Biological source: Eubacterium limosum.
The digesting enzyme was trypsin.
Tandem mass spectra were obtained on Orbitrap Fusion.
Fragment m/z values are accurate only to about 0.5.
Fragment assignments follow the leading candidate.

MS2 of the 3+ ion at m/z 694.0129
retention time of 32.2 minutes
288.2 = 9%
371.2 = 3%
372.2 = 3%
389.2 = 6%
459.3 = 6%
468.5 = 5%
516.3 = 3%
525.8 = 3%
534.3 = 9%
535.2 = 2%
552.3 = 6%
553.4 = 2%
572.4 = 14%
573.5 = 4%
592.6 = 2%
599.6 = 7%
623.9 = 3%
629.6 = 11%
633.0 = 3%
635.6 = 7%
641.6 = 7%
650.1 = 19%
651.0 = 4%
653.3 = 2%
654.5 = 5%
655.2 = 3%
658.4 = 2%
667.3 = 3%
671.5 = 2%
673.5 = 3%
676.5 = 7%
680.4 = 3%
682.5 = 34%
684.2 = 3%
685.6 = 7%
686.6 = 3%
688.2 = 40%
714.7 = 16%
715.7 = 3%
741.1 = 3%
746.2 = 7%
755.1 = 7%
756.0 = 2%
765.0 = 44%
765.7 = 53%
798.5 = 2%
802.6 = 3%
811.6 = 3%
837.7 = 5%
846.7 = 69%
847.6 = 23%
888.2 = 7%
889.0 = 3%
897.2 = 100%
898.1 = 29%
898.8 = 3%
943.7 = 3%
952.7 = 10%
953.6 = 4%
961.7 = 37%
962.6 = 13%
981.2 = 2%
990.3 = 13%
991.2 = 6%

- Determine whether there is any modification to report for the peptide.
  None to report.

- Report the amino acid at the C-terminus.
  The residue is lysine (K).

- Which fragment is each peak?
  y4+	372.2
y5+	459.3
y6+	572.4
y7+	685.6
y8+	798.5
y9++	468.5
y10++	525.8
y11++	599.6
y12++	650.1
y13++	714.7
y14++	765.0
y15++	846.7
y16++	897.2
y17++	961.7
y18++	990.3
b3+	288.2
b4+	389.2
b5+	552.3
b6+	653.3
y17-H2O++	952.7
b4-H2O+	371.2
b5-H2O+	534.3
precursor-H2O+++	688.2
b5-H2O+ isotope	535.2
b5+ isotope	553.4
y7+ isotope	686.6

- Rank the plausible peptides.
  TGETYTETFDHLILSPGAK
Match confidence: 99%

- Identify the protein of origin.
  Pyridine nucleotide-disulfide oxidoreductase (B2M23_01280, A0AAC9QRD9), residues 98 to 116; the same sequence is also encoded elsewhere (other genes: 2).

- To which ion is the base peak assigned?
  That's y16++ at m/z 897.2, in other words the last 16 residues (TYTETFDHLILSPGAK), charge 2+.